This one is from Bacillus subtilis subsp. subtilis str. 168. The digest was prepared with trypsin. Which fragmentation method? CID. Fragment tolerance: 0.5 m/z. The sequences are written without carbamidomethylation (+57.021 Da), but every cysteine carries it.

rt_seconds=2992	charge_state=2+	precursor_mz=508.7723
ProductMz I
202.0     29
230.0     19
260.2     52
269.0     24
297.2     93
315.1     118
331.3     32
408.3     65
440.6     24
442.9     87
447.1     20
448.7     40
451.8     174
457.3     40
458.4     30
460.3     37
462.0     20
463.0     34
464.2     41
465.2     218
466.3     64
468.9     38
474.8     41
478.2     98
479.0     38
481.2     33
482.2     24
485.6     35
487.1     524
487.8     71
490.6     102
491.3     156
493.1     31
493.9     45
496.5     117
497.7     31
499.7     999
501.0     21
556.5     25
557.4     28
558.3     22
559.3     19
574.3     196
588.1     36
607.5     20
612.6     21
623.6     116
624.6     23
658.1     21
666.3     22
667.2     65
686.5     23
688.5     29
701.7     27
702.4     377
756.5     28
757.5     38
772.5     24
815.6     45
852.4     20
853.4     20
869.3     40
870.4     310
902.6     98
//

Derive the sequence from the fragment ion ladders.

The neutral mass is 1015.530 Da for the 2+ precursor at m/z 508.7723.

We read the y series from the C-terminus, starting from water plus a proton (19.018):
y2 260.2: +241.2 = a gap that could be K/Q + L/I
y3 331.3: +71.1 = A
y4 460.3: +129.0 = E
y5 574.3: +114.0 = N
y6 702.4: +128.1 = K/Q
y7 815.6: +113.2 = L/I
y8 902.6: +87.0 = S
Between the last y ion and the whole peptide (MH+): 113.9 = maybe N, or G + G

b series from the N-terminal end, starting value H+ (1.007):
b2 202.0: +201.0 = a gap that could be N + S
b3 315.1: +113.1 = L/I
b? 757.5: +442.4 = unidentified residues
b? 870.4: +112.9 = L/I
From the last b ion to the whole peptide (MH+, less water): 128.1 = K/Q

Together the steps give [113.9]SL(K/Q)NEAL(K/Q), with each open stretch written as its mass. Mass does not tell L from I, so L stands for either.

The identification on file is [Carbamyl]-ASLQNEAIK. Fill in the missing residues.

The gap of 113.9 is [Carbamyl]-A, calculated 114.043.
Peptide mass: 1015.530 Da (calculated).

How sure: fairly high, 85%
Identified fragments: y(2) at 260.2 | y(3) at 331.3 | y(4) at 460.3 | y(5) at 574.3 | y(6) at 702.4 | y(7) at 815.6 | y(8) at 902.6 | y(8)^2+ at 451.8 | b(2) at 202.0 | b(3) at 315.1 | b(7) at 757.5 | b(8) at 870.4 | b(3)-18 at 297.2 | b(8)-18 at 852.4 | y(8)-18^2+ or b(4) at 442.9 | precursor-18^2+ at 499.7